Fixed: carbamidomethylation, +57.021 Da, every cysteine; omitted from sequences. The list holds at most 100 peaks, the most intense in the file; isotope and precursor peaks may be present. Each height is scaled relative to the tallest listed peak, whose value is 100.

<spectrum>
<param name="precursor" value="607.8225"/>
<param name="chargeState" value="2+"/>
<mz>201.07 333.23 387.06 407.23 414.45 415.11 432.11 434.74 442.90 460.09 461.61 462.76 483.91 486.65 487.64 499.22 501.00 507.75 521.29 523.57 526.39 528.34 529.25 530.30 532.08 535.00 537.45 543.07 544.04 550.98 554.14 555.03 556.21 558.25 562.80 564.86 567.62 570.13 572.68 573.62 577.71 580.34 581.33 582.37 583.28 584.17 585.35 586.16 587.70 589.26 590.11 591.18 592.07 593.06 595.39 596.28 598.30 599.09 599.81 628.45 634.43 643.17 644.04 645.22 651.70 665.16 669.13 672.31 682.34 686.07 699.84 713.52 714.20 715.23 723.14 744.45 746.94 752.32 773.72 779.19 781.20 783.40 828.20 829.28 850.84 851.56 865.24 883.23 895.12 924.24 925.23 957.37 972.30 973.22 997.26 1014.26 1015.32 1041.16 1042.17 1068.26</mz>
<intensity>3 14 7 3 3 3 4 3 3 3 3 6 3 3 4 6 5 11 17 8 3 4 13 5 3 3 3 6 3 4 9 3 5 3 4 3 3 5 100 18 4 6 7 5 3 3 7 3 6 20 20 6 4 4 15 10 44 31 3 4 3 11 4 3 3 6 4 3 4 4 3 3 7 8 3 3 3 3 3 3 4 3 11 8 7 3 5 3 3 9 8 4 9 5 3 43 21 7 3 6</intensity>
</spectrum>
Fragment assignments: 333.23 -> y3 +SVK, 432.11 -> y4 +V, 529.25 -> y5 +P, 643.17 -> y6 +N, 828.20 -> y8 +NA, 957.37 -> y9 +E, 1014.26 -> y10 +G, 507.75 -> y10^2, 201.07 -> b2 +SI, 387.06 -> b4 +GE, 501.00 -> b5 +N, 686.07 -> b7 +AN, 783.40 -> b8 +P, 554.14 -> b6-H2O, 669.13 -> b7-NH3, 530.30 -> y5+i, 644.04 -> y6+i, 1015.32 -> y10+i
Top hit: SIGENANPVSVK - 0.99
Chemical formula: C51H87N15O19 | Monoisotopic mass: 1213.6303 Da | Precursor error: +0.1 ppm | Cleavages seen: 8 of 11 | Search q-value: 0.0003 | From protein: Photosystem I reaction center subunit II, chloroplastic (KP509_14G082100, A0A8T2TBF8) | Residues: 180-191 | Species: Ceratopteris richardii | Precursor neutral mass: 1213.630 Da | Order not shown by the fragments: S1-I2, S10-K12

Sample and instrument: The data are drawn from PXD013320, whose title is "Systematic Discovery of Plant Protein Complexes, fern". Biological source: Ceratopteris richardii. Sample conditions: run type: fraction series; material: frond extract; extract: native extract, size exclusion chromatography. The digest was prepared with trypsin. Instrument | Orbitrap Fusion. Fragment m/z values are accurate only to about 0.5.